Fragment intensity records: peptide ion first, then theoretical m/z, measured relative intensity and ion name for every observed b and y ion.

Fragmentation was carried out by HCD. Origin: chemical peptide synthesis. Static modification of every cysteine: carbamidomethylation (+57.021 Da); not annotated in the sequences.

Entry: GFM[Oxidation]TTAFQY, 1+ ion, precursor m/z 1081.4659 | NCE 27
	182.081 / 193 (y(1))
	205.097 / 1169 (b(2))
	310.140 / 4939 (y(2))
	352.133 / 7490 (b(3))
	453.180 / 4363 (b(4))
	457.208 / 3794 (y(3))
	528.245 / 1058 (y(4))
	554.228 / 3884 (b(5))
	625.265 / 10000 (b(6))
	629.293 / 1505 (y(5))
	730.341 / 1492 (y(6))
	772.333 / 7480 (b(7))
	877.376 / 657 (y(7))
	900.392 / 3054 (b(8))

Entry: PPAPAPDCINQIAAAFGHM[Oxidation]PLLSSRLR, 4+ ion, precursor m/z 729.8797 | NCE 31
	175.119 / 437 (y(1))
	195.113 / 68 (b(2))
	266.150 / 632 (b(3))
	428.240 / 91 (y(11)^3)
	434.240 / 2625 (b(5))
	477.263 / 162 (y(12)^3)
	500.942 / 366 (y(13)^3)
	524.621 / 387 (y(14)^3)
	544.816 / 98 (y(9)^2)
	548.300 / 682 (y(15)^3)
	585.994 / 153 (y(16)^3)
	613.345 / 404 (y(10)^2)
	641.856 / 1249 (y(11)^2)
	646.320 / 1134 (b(7))
	666.695 / 126 (y(18)^3)
	715.390 / 2107 (y(12)^2)
	750.909 / 2150 (y(13)^2)
	786.427 / 4507 (y(14)^2)
	806.350 / 3342 (b(8))
	821.946 / 10000 (y(15)^2)
	828.426 / 299 (y(22)^3)
	878.488 / 2830 (y(16)^2)
	884.456 / 330 (y(24)^3)
	919.434 / 3066 (b(9))
	942.517 / 899 (y(17)^2)
	999.539 / 914 (y(18)^2)
	1033.477 / 1298 (b(10))
	1161.536 / 2196 (b(11))

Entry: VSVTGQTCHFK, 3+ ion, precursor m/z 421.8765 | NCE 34
	147.113 / 9238 (y(1))
	187.108 / 10000 (b(2))
	294.181 / 4033 (y(2))
	410.692 / 1582 (y(6)^2)
	431.240 / 4080 (y(3))
	439.203 / 2839 (y(7)^2)
	489.727 / 7505 (y(8)^2)
	539.261 / 968 (y(9)^2)
	591.271 / 3831 (y(4))
	692.318 / 6963 (y(5))
	820.377 / 1466 (y(6))
	877.398 / 8999 (y(7))
	978.446 / 9941 (y(8))

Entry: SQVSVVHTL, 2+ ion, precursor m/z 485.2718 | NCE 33
	132.102 / 147 (y(1))
	216.098 / 10000 (b(2))
	233.150 / 524 (y(2))
	315.166 / 648 (b(3))
	370.208 / 4077 (y(3))
	402.198 / 98 (b(4))
	469.277 / 1109 (y(4))
	568.345 / 503 (y(5))
	655.377 / 2600 (y(6))
	754.446 / 2289 (y(7))